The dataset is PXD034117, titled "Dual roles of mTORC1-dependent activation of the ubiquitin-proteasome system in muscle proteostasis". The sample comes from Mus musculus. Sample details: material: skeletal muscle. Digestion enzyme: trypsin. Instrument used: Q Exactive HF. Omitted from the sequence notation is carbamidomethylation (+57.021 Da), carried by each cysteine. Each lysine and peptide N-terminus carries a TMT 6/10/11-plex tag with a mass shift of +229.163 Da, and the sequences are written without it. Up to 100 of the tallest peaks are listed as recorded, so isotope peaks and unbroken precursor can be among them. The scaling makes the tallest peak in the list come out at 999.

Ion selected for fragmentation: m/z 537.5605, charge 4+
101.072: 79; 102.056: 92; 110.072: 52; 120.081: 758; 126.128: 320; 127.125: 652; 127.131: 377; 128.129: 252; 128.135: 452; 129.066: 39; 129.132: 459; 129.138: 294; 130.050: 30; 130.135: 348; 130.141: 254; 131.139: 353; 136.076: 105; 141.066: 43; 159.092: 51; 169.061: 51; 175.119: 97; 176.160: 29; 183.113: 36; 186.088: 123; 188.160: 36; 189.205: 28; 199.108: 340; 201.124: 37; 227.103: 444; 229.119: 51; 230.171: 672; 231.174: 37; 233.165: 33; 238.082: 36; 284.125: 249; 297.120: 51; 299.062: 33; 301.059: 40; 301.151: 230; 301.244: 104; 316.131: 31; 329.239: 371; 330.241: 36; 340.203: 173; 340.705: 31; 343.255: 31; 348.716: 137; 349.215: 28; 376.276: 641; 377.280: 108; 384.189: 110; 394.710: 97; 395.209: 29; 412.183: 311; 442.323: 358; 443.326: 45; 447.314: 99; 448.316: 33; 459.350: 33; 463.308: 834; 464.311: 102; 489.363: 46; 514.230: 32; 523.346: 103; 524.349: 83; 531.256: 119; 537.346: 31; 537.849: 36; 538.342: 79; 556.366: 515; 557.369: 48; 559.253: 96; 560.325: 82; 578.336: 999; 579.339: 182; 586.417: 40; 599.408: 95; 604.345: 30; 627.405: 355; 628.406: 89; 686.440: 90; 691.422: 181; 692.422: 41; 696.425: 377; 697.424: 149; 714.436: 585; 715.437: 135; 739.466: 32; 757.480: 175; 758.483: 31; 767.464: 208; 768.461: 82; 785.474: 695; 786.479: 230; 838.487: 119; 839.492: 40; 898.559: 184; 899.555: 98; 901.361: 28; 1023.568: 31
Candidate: VLNASAIPEGQFIDSK
Confidence in the match: secure, 99%
Other possibilities: none in contention
Mods: only the fixed ones; Formula: C91[13C]8H161N21[15N]2O29; Bond coverage: 13 of 15; Order not shown by the fragments: P8-E9, G10-Q11
Ion assignments: 101.072 = imm Q, 102.056 = imm E, 120.081 = imm F, 126.128 = reporter, 127.125 = reporter, 127.131 = reporter, 128.129 = reporter, 128.135 = reporter, 129.132 = reporter, 129.138 = reporter, 130.135 = reporter, 130.141 = reporter, 131.139 = reporter, 186.088 = int NA, 199.108 = int PE-CO, 201.124 = int ID-CO, 227.103 = int PE, 229.119 = int ID, 230.171 = cleaved tag, 231.174 = cleaved tag isotope, 284.125 = int PEG, 301.244 = a1, 329.239 = b1, 330.241 = b1 isotope, 376.276 = y1, 377.280 = y1 isotope, 412.183 = int PEGQ, 442.323 = b2, 443.326 = b2 isotope, 463.308 = y2, 464.311 = y2 isotope, 556.366 = b3, 557.369 = b3 isotope, 559.253 = int PEGQF, 560.325 = y3-H2O, 578.336 = y3, 579.339 = y3 isotope, 599.408 = a4, 627.405 = b4, 628.406 = b4 isotope, 686.440 = a5, 691.422 = y4, 692.422 = y4 isotope, 696.425 = b5-H2O, 697.424 = b5-H2O isotope, 714.436 = b5, 715.437 = b5 isotope, 757.480 = a6, 758.483 = a6 isotope, 767.464 = b6-H2O, 768.461 = b6-H2O isotope, 785.474 = b6, 786.479 = b6 isotope, 838.487 = y5, 839.492 = y5 isotope, 898.559 = b7, 899.555 = b7 isotope, 1023.568 = y7